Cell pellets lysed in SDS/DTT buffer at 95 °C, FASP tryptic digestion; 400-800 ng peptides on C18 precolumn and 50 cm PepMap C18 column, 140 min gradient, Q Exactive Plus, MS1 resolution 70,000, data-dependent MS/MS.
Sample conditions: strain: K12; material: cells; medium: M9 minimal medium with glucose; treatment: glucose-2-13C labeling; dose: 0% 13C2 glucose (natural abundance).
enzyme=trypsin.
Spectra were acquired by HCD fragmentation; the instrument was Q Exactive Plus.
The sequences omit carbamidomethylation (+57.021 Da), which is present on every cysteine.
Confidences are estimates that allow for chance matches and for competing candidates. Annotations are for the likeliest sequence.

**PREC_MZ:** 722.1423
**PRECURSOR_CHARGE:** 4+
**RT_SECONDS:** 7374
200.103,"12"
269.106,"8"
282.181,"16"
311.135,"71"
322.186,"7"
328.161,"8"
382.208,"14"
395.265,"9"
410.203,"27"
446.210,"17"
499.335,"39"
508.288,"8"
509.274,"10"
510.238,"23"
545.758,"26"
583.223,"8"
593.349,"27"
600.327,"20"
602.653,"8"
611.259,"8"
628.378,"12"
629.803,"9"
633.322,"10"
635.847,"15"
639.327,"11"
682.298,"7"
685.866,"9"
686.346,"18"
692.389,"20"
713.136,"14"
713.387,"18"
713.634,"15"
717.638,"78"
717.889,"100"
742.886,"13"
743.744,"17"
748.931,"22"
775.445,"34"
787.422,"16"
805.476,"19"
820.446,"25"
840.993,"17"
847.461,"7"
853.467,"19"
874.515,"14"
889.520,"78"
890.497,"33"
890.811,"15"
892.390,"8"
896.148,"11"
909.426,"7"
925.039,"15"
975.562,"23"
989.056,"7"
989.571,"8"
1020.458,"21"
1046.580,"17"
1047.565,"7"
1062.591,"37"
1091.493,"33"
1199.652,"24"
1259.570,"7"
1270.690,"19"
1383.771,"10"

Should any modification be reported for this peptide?
No, there is none to report.

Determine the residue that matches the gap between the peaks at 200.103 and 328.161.
gap=128.058; residue=glutamine (Q); residue mass=128.059

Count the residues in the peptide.
A total of 26 residues.

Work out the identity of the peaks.
b2 200.103
int. MH 269.106
int. PAL 282.181
b3-17 311.135
int. IAH 322.186
b3 328.161
int. PALI 395.265
b4-17 410.203
b8-18^2 446.210
y4 499.335
b5-18 508.288
b5-17 509.274
b9-18^2 510.238
b10-18^2 545.758
y16^3 593.349
y10^2 600.327
y5 628.378
b12-18^2 629.803
y11^2 635.847
b6-18 639.327
b13-18^2 686.346
y12^2 692.389
precursor-18^4 717.638
precursor-17^4 717.889
b14-18^2 742.886
y20^3 743.744
y13^2 748.931
y6 775.445
y21^3 787.422
y14^2 805.476
y22^3 820.446
y15^2 840.993
y23^3 853.467
y7 874.515
y16^2 889.520
b8-17 892.390
y24^3 896.148
b8 909.426
y17^2 925.039
y8 975.562
b9-17 1020.458
y19^2 1046.580
y9 1062.591
b10-17 1091.493
y10 1199.652
y11 1270.690
y12 1383.771

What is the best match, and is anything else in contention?
QAQVVMHDQAPALIIAHSTVFEPVRK, very strong, 99%

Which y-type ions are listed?
y4, y5, y6, y7, y8, y9, y10, y11, y12, y13, y14, y15, y16, y17, y19, y20, y21, y22, y23 and y24.